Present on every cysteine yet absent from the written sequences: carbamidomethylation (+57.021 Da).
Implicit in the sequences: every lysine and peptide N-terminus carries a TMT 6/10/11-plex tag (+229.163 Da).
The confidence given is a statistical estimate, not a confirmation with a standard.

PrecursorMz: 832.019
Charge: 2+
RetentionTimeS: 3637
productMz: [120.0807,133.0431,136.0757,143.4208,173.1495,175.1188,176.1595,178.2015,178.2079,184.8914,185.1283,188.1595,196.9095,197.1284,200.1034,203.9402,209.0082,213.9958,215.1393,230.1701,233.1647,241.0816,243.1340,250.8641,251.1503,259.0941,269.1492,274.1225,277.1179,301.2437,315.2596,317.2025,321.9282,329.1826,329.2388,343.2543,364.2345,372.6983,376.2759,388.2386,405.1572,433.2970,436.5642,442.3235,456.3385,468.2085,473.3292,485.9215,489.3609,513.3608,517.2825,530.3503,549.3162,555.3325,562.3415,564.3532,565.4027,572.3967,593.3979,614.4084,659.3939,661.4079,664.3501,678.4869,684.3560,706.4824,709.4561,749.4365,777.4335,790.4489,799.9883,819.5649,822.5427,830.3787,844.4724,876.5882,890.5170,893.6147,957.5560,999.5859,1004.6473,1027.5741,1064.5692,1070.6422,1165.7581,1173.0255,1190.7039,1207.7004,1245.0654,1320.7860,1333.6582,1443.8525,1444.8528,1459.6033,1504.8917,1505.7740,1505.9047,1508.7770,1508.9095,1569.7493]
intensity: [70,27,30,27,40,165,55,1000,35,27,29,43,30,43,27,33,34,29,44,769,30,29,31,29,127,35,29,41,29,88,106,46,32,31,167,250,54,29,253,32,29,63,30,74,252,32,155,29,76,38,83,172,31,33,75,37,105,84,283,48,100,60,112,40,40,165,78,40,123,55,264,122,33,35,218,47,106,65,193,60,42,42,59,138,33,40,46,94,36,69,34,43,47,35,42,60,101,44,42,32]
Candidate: ILHLLGQEGPK
How sure: confident
Formula: C71[13C]8H133N17[15N]2O19
Theoretical neutral mass: 1662.0234 Da
Protein's organism: Mus musculus
Precursor neutral mass: 1662.023 Da
Residues whose order the peaks leave open: none
Annotated peaks:
  230.1701 cleaved tag
  315.2596 a1
  343.2543 b1
  364.2345 internal LHL
  376.2759 y1
  456.3385 b2
  473.3292 y2
  530.3503 y3
  565.4027 a3
  593.3979 b3
  659.3939 y4
  678.4869 a4
  706.4824 b4
  819.5649 b5
  844.4724 y6
  876.5882 b6
  957.5560 y7
  1004.6473 b7
  1070.6422 y8
  1190.7039 b9
  1207.7004 y9
  1320.7860 y10

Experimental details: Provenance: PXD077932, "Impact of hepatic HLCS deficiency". Sample source (organism): Mus musculus. Conditions of this sample: run type: fraction series; material: liver; genotype: Hlcs floxed; time: 24 h fasted; tmt mix: eGFP-injected control and iCre-injected Hlcs liver knockout; fraction: 12. Protein cleavage by trypsin. Acquired on Orbitrap Fusion Lumos with HCD.